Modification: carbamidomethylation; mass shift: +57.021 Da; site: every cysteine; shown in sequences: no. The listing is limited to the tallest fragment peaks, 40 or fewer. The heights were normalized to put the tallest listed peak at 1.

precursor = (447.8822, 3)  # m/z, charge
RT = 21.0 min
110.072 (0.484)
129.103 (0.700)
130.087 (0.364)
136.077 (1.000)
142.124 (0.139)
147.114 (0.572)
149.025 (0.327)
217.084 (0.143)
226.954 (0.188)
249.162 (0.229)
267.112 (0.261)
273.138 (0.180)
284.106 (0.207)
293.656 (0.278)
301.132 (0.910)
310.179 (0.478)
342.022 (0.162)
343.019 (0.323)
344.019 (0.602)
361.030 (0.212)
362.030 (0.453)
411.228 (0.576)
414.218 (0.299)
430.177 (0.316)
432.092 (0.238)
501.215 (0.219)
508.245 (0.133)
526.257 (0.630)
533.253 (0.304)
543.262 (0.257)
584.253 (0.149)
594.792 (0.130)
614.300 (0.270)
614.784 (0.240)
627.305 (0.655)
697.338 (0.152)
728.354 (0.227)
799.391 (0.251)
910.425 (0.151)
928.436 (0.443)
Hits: {"LYHEATTDTYK": 0.99}
Molecular formula: C60H88N14O21
Theoretical neutral mass: 1340.6248 Da
Mass error: -0.1 ppm
Explained intensity: 75%
Bond coverage: 10 of 10
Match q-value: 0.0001
Protein: Transmembrane protein 70, mitochondrial (TMEM70, Q9BUB7)
Location: 170-180
Organism: Homo sapiens
Precursor neutral mass: 1340.625 Da
Order taken from the database: none
Peak labels:
110.072 (0.484) H immonium
129.103 (0.700) y1-H2O
130.087 (0.364) y1-NH3
136.077 (1.000) Y immonium
142.124 (0.139) ?
147.114 (0.572) y1
149.025 (0.327) ?
217.084 (0.143) int TD
226.954 (0.188) ?
249.162 (0.229) a2
267.112 (0.261) int HE
273.138 (0.180) int YH-CO
284.106 (0.207) ?
293.656 (0.278) ?
301.132 (0.910) int YH
310.179 (0.478) y2
342.022 (0.162) ?
343.019 (0.323) ?
344.019 (0.602) ?
361.030 (0.212) ?
362.030 (0.453) ?
411.228 (0.576) y3
414.218 (0.299) b3
430.177 (0.316) int YHE
432.092 (0.238) ?
501.215 (0.219) int YHEA
508.245 (0.133) y4-H2O
526.257 (0.630) y4
533.253 (0.304) y9^2
543.262 (0.257) b4
584.253 (0.149) ?
594.792 (0.130) ?
614.300 (0.270) b5
614.784 (0.240) y10^2
627.305 (0.655) y5
697.338 (0.152) b6-H2O
728.354 (0.227) y6
799.391 (0.251) y7
910.425 (0.151) y8-H2O
928.436 (0.443) y8

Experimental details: The sample was taken from Homo sapiens. Sample conditions: strain: HEK293T; material: cells. Proteins were cut into peptides with trypsin. Instrument: Orbitrap Fusion Lumos.